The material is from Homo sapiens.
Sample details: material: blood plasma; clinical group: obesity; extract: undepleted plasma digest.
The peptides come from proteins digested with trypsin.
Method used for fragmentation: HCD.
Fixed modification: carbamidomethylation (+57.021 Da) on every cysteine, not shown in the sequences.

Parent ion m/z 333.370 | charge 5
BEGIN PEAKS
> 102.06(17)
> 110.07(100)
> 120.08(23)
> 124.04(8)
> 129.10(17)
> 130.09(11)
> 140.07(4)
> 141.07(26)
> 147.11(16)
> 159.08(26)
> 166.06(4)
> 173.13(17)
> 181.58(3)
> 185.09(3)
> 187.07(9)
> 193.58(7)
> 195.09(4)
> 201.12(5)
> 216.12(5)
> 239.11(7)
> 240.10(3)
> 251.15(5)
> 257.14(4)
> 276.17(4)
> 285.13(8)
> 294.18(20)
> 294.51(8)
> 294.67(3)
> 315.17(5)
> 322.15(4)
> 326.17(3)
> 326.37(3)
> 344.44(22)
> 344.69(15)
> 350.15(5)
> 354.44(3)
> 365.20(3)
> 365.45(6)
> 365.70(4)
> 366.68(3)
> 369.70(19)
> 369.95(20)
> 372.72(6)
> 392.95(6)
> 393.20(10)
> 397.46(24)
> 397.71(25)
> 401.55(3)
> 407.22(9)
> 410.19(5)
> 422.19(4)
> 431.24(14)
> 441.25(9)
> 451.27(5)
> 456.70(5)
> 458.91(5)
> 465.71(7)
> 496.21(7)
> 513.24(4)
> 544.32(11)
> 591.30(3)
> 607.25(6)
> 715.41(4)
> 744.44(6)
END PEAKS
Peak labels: 147.11 = y1 +K; 294.18 = y2 +F; 431.24 = y3 +H; 216.12 = y3^2; 544.32 = y4 +L; 744.44 = y6 +SI; 372.72 = y6^2; 441.25 = y7^2 +H; 294.51 = y7^3; 187.07 = b2 +GE; 129.10 = y1-H2O; 130.09 = y1-NH3; 276.17 = y2-H2O; 159.08 = a2; 173.13 = int(SI-CO); 201.12 = int(SI); 239.11 = int(TH); 251.15 = int(LH); 257.14 = int(HF-CO); 285.13 = int(HF); 451.27 = int(HSIL); 102.06 = imm. E; 110.07 = imm. H; 120.08 = imm. F
Rank 1: GETHEQ[Deamidated]VHSILHFK (prob. 0.85) / GETHEQVHSILHFK as its M+1 isotope (prob. 0.15)
Deamidation and a 13C precursor both add about 1 Da.
Molecular formula: C74H111N21O23
Calculated mass: 1661.8162 Da
Share of listed intensity explained: 53%
Protein: Heparin cofactor 2 (SERPIND1, P05546)
Measured neutral mass: 1661.814 Da
Residues the ladder does not order: G1-E2, T3-V7, S9-I10